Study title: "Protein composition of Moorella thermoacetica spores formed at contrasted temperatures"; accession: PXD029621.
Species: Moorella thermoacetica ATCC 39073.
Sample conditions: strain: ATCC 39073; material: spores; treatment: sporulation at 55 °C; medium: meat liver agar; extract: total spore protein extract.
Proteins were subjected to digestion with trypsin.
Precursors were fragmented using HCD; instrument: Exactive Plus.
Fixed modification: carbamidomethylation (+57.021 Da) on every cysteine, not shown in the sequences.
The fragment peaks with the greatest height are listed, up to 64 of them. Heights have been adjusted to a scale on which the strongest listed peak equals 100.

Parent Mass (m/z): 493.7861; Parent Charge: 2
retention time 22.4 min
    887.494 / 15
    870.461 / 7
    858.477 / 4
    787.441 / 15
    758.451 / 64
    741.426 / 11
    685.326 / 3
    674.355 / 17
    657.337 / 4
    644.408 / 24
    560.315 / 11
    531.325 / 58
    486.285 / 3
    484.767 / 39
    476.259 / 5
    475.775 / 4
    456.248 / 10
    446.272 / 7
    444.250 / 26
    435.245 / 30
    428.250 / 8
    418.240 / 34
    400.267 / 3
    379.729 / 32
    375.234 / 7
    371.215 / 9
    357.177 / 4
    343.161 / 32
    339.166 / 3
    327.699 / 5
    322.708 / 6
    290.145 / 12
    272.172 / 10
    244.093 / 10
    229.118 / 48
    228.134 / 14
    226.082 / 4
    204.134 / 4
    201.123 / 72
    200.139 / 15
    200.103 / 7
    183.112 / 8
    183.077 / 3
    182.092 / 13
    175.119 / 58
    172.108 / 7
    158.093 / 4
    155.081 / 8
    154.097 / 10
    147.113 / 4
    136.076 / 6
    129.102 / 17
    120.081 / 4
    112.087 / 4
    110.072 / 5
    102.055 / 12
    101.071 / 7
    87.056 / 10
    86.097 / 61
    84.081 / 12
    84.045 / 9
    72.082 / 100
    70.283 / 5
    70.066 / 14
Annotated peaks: 72.082 imm(V), 201.123 a2, 758.451 y6, 86.097 imm(L/I), 531.325 y4, 175.119 y1, 229.118 b2, 418.240 y3, 379.729 y6²⁺, 343.161 b3, 435.245 y7-H2O²⁺, 444.250 y7²⁺, 644.408 y5, 200.139 internal NL-CO, 887.494 y7, 228.134 internal NL, 102.055 imm(E), 290.145 y2, 84.081 imm(K-NH3), 741.426 y6-NH3, 244.093 internal EN, 87.056 imm(N), 456.248 b4, 84.045 imm(E-H2O), 371.215 y6-NH3²⁺, 428.250 a4, 870.461 y7-NH3, 322.708 y5²⁺, 226.082 internal EN-H2O, 112.087 imm(R-NH3), 158.093 y1-NH3, 357.177 internal ENL, 339.166 internal ENL-H2O
Peptide candidates:
1. VENLIKDR	99%
Mods: none; Calculated mass: 985.5556 Da; Precursor error: +2.0 ppm; Bonds covered: 7 of 7; Observed mass: 985.558 Da